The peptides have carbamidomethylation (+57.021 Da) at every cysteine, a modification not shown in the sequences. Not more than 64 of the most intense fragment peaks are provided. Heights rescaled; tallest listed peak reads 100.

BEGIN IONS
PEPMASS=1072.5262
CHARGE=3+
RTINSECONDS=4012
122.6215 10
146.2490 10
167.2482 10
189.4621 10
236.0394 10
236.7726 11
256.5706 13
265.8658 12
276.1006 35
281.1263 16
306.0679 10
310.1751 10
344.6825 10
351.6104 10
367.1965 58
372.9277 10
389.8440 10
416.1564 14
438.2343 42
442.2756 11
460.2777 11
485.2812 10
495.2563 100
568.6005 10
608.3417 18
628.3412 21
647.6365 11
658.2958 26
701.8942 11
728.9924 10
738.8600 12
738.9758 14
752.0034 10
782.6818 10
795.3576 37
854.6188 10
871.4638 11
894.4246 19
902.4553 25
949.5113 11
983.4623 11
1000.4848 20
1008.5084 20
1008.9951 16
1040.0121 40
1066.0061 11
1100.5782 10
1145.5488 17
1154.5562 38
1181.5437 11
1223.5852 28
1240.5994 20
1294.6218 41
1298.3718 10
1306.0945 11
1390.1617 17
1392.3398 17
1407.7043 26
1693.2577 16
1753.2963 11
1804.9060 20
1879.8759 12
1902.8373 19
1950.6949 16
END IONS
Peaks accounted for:
276.1006	y2
658.2958	y5
795.3576	y6
894.4246	y7
1223.5852	y10
1294.6218	y11
1407.7043	y12
902.4553	y16^2
1154.5562	y22^2
1240.5994	y24^2
310.1751	b3
367.1965	b4
438.2343	b5
495.2563	b6
608.3417	b7
1008.9951	y19-H2O^2
1145.5488	y22-H2O^2
1181.5437	y23-NH3^2
Top candidate: [-17.0265]-QVVGAGLQTAGESGSSPEGLLASELVHRPEPC 0.90
Modifications: cyclisation to pyroglutamate on the N-terminus | Molecular formula: C136H219N39O49S | Precursor mass error: +0.1 ppm | Explained intensity: 49% | From protein: Rho GTPase-activating protein 4 (ARHGAP4, P98171) | Position in protein: 809-840 | Protein's organism: Homo sapiens | Measured neutral mass: 3214.557 Da

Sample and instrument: organism=Homo sapiens. Fragmentation used: HCD.